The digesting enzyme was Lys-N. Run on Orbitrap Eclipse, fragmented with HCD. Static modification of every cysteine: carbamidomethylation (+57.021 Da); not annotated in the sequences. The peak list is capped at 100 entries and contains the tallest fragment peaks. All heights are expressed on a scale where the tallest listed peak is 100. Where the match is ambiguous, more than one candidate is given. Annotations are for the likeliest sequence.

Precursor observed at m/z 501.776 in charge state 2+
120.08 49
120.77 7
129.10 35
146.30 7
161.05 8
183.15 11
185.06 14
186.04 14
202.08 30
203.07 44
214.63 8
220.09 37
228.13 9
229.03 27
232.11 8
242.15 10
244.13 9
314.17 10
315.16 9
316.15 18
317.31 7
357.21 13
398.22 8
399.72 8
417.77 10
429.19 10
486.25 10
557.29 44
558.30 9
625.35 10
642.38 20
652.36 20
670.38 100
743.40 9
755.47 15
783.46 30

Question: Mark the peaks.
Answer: y2 (220.09); b2 (244.13); b3 (357.21); b4 (486.25); b5 (557.29); b6 (670.38); b7 (783.46); y2-H2O (202.08); y2-NH3 (203.07); y3-H2O (315.16); y3-NH3 (316.15); b6-H2O (652.36); a6 (642.38); a7 (755.47); internal-LN (228.13); internal-LEA (314.17); internal-DLEA (429.19)

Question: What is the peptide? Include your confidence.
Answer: KDLEALLNS [very strong]

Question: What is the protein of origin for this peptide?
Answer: Prelamin-A/C (LMNA, P02545), residues 135 to 143.

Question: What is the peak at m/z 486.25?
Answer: The signal at m/z 486.25 is annotated b4: the first 4 residues (KDLE), charge 1+.